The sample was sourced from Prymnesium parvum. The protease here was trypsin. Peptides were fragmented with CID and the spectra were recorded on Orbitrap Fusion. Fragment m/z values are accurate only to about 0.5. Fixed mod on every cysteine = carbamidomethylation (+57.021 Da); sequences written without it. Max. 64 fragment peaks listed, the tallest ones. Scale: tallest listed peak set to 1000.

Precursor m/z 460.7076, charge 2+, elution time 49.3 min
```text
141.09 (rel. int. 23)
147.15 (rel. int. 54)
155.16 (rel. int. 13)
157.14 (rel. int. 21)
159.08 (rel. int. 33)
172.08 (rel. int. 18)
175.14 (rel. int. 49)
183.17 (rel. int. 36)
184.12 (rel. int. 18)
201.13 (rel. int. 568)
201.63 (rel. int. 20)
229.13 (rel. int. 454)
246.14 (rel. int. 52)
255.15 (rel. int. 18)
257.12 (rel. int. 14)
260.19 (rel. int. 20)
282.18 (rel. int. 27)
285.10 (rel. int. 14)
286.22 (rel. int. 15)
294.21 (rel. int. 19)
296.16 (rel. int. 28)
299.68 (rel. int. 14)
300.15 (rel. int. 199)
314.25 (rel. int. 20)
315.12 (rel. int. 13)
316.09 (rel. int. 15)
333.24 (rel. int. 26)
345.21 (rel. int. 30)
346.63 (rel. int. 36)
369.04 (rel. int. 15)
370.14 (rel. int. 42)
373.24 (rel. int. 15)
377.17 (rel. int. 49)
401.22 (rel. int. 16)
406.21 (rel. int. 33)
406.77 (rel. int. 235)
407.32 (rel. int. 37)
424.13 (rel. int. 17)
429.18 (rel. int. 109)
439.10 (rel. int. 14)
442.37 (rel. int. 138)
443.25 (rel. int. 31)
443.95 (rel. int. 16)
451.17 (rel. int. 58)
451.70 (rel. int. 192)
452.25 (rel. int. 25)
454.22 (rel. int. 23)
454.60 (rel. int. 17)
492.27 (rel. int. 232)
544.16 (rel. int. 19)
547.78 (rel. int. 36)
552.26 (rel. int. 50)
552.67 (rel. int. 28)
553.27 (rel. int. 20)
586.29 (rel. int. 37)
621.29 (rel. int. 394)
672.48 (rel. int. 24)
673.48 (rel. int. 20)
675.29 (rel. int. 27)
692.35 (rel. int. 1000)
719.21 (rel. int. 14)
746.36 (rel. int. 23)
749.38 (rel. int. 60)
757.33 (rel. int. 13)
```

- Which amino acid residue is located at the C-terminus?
  It is arginine (R).

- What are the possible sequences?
  DLAEDMAR 0.99

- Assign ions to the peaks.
  175.14: y_1, 246.14: y_2, 377.17: y_3, 492.27: y_4, 621.29: y_5, 692.35: y_6, 346.63: y_6 2+, 229.13: b_2, 300.15: b_3, 429.18: b_4, 746.36: b_7, 157.14: y_1-H2O, 282.18: b_3-H2O, 201.13: a_2, 451.70: precursor-H2O 2+

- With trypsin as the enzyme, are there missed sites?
  No site was missed.

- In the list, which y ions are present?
  y1, y2, y3, y4, y5 and y6.

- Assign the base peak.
  That's y_6 at m/z 692.35, in other words the last 6 residues (AEDMAR), charge 1+.

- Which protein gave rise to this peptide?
  Coatomer subunit delta (AB1Y20_012025, A0AB34IPR6), residues 186 to 193.